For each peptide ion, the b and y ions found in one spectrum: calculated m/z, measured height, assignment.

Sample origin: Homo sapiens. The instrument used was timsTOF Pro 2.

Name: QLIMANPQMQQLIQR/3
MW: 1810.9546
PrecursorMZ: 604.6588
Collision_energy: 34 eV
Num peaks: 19
242.150 32 b2
303.178 46 y2
355.234 41 b3
393.235 41 y6++
416.262 39 y3
458.755 53 y7++
486.274 57 b4
529.346 44 y4
557.312 21 b5
571.311 92 y9++
657.404 75 y5
671.354 52 b6
768.407 23 b7
785.463 71 y6
896.466 24 b8
916.503 100 y7
1044.562 32 y8
1141.615 20 y9
1255.658 16 y10

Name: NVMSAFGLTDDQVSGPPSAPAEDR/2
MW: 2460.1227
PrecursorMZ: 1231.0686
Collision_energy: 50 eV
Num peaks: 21
503.228 57 b5
587.278 58 y5
650.297 100 b6
658.315 56 y6
707.318 40 b7
745.348 76 y7
820.402 36 b8
921.450 51 b9
939.453 55 y9
996.474 82 y10
1036.477 45 b10
1083.506 24 y11
1151.504 21 b11
1182.575 49 y12
1279.562 7 b12
1310.634 60 y13
1378.631 25 b13
1425.661 47 y14
1522.684 13 b15
1540.687 32 y15
1641.735 17 y16

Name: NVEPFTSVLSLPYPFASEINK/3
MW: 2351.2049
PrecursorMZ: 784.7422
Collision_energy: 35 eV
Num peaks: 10
453.240 87 y8++
661.352 86 y6
739.898 88 y13++
874.430 41 b8
905.473 77 y8
987.515 43 b9
1005.533 100 y18++
1074.547 41 b10
1165.589 48 y10
1187.631 39 b11

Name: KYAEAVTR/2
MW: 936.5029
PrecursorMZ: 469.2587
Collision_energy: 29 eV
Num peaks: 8
292.166 15 b2
363.203 32 b3
446.272 24 y4
492.245 24 b4
563.282 17 b5
575.315 18 y5
646.352 100 y6
809.415 41 y7

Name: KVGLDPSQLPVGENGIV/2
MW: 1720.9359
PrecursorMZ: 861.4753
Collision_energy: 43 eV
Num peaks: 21
228.171 17 b2
398.276 20 b4
402.235 12 y4
513.303 30 b5
588.299 11 y6
610.356 24 b6
687.367 9 y7
697.388 19 b7
784.420 49 y8
825.446 30 b8
897.504 15 y9
938.531 100 b9
1035.583 9 b10
1112.595 5 y11
1134.652 15 b11
1191.673 8 b12
1209.647 11 y12
1320.716 9 b13
1324.674 20 y13
1434.759 19 b14
1491.780 5 b15

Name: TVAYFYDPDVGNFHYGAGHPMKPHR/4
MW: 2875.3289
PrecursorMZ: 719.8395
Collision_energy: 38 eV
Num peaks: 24
201.123 62 b2
383.213 100 y6++
409.231 43 y3
537.326 42 y4
582.292 20 b5
668.366 42 y5
694.344 43 y12++
765.419 76 y6
767.878 46 y13++
824.899 48 y14++
853.410 79 y15++
860.383 37 b7
902.944 44 y16++
959.426 52 b17++
959.499 8 y8
960.458 42 y17++
1008.984 59 y18++
1030.536 65 y9
1066.498 71 y19++
1087.558 54 y10
1148.029 59 y20++
1221.563 49 y21++
1250.621 44 y11
1387.680 39 y12

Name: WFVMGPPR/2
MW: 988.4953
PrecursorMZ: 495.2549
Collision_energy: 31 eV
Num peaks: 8
272.172 80 y2
334.155 95 b2
369.224 49 y3
426.246 64 y4
433.223 32 b3
557.286 71 y5
656.355 26 y6
803.423 100 y7

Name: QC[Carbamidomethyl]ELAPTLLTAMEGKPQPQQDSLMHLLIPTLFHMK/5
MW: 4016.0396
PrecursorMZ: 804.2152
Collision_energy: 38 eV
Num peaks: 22
415.212 42 y3
418.139 36 b3
531.223 29 b4
562.281 25 y4
602.260 100 b5
675.392 52 y11++
699.313 20 b6
776.412 30 y6
800.361 80 b7
873.465 42 y7
898.484 3 y15++
913.445 38 b8
986.549 10 y8
1026.529 18 b9
1026.542 28 y17++
1047.522 28 b19++
1075.068 28 y18++
1099.633 52 y9
1187.624 42 y20++
1212.717 21 y10
1344.704 27 y23++
1572.798 3 b28++

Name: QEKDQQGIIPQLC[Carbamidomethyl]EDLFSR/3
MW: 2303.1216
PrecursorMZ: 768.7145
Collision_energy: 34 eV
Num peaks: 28
258.108 20 b2
407.688 63 b7++
464.230 98 b8++
501.230 100 b4
520.772 64 b9++
522.303 43 y4
569.299 50 b10++
629.289 57 b5
632.803 85 y10++
637.330 65 y5
689.345 56 y11++
689.870 44 b12++
757.348 20 b6
766.373 56 y6
769.885 48 b13++
814.369 47 b7
834.406 19 b14++
926.404 71 y7
927.453 92 b8
948.462 53 b16++
1024.017 62 y17++
1039.488 34 y8
1040.537 72 b9
1088.539 63 y18++
1167.546 48 y9
1264.599 55 y10
1265.648 15 b11
1377.683 20 y11

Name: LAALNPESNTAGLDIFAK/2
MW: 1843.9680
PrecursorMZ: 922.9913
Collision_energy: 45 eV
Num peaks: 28
218.150 5 y2
256.166 25 b3
365.218 16 y3
369.250 35 b4
478.302 11 y4
483.293 100 b5
580.345 5 b6
593.329 35 y5
706.413 11 y6
709.388 8 b7
763.435 42 y7
796.420 13 b8
834.472 42 y8
910.463 5 b9
935.520 27 y9
1011.511 8 b10
1049.563 24 y10
1082.548 7 b11
1136.595 30 y11
1139.569 1 b12
1252.653 10 b13
1265.637 6 y12
1362.690 93 y13
1367.680 3 b14
1476.733 13 y14
1480.764 3 b15
1589.817 2 y15
1660.854 2 y16